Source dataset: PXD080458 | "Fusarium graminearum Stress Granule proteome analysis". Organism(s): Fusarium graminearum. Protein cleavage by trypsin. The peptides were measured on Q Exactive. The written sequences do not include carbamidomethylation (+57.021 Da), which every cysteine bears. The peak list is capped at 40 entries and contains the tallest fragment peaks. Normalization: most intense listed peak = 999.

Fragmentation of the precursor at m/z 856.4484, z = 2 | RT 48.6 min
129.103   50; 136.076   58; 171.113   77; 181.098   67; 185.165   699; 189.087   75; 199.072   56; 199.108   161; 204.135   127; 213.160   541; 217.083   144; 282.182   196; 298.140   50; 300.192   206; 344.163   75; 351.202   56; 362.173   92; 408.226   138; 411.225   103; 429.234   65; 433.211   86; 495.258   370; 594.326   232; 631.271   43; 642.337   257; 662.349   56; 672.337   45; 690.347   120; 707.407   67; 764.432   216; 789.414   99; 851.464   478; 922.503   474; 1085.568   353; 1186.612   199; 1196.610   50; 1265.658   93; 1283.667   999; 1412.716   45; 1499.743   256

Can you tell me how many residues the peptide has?
Its length is 17 residues.

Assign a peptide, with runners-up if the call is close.
LVSEPTYASGLVSGFGK (confidence 0.99)

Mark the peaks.
- y1-18, 129.103
- imm. Y, 136.076
- int GL, 171.113
- int PT-18, 181.098
- a2, 185.165
- int SE-28, 189.087
- int SE-18, 199.072
- int PT, 199.108
- y2, 204.135
- b2, 213.160
- int SE, 217.083
- b3-18, 282.182
- b3, 300.192
- int PTY-18, 344.163
- y3, 351.202
- int PTY, 362.173
- y4, 408.226
- b4-18, 411.225
- b4, 429.234
- int PTYA, 433.211
- y5, 495.258
- y6, 594.326
- y13^2+, 642.337
- y7, 707.407
- y8, 764.432
- y9, 851.464
- y10, 922.503
- y11, 1085.568
- y12, 1186.612
- y13-18, 1265.658
- y13, 1283.667
- y14, 1412.716
- y15, 1499.743

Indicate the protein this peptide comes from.
Mitochondrial phosphate carrier protein (FUG_LOCUS55219, A0A4U9EVN5, Gibberella zeae), residues 205 to 221.